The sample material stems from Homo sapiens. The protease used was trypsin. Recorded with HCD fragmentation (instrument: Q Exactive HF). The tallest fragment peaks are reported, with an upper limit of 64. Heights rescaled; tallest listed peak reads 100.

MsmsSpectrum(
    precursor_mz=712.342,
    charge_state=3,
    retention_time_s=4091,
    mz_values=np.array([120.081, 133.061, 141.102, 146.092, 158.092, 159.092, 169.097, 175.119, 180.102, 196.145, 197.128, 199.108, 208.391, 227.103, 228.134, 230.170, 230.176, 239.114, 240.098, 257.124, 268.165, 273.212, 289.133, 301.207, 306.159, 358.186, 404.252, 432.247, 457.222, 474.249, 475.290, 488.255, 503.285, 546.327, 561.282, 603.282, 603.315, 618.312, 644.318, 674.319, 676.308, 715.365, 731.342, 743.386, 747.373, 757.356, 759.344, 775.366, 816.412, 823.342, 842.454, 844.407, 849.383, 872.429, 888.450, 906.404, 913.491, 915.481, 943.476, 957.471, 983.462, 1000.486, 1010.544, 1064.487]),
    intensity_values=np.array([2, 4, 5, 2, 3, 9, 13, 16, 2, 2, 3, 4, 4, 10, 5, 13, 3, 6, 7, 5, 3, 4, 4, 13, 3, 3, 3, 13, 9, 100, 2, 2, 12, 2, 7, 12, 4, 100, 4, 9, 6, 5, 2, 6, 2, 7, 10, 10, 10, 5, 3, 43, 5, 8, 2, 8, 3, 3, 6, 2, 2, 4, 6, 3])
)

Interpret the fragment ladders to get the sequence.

The precursor's neutral mass is 2134.004 Da, given m/z 712.342 and charge 3+.

The y ions, taken from the C-terminus, build up from water plus a proton (19.018):
y1 175.119: +156.101 = R
y2 306.159: +131.040 = M
y4 474.249: +168.090 = tentatively A + P, order unknown
y6 676.308: +202.059 = tentatively A + M, or D + S, order unknown
y7 823.342: +147.034 = M(+15.99)
y9 1064.487: +241.145 = tentatively L/I + Q, order unknown
The whole peptide (MH+) lies 1070.52 above the last y ion, matching residues left unassigned

In the b series, reading runs from the N-terminus and begins at a proton (1.007):
b1 301.207: +300.200 = A with the terminal +229.16
b2 432.247: +131.040 = M
b3 503.285: +71.038 = A
b4 618.312: +115.027 = D
b5 715.365: +97.053 = P
b6 844.407: +129.042 = E
b7 943.476: +99.069 = V

b 943.476 plus y 1064.487 differs from the neutral mass plus two protons by 128.06 = Q

Combined: [TMT6plex]-AMADPEVQ(241.145 Da)M[Oxidation](202.059 Da)(168.090 Da)MR. These steps give only the mass of each gap.

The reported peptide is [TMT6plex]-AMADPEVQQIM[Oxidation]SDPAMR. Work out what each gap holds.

Gap 241.145 -> QI (241.143)
Gap 202.059 -> SD (202.059)
Gap 168.090 -> PA (168.090)
Total: 2134.006 Da calculated, 2134.004 Da from the precursor.

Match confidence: 0.99
Peaks accounted for: PA-CO internal 141.10, y1-NH3 158.09, PA internal 169.10, y1 175.12, PE-CO internal 199.11, PE internal 227.10, VQ internal 228.13, cleaved tag 230.17, QQ internal 257.12, a1 273.21, y2-NH3 289.13, b1 301.21, y2 306.16, a2 404.25, b2 432.25, y4-NH3 457.22, y4 474.25, a3 475.29, b3 503.29, b4 618.31, y6 676.31, b5 715.37, y7-CH4SO 759.34, a6 816.41, y7 823.34, b6 844.41, y8-CH4SO 872.43, a7 915.48, b7 943.48, y9-CH4SO 1000.49, y9 1064.49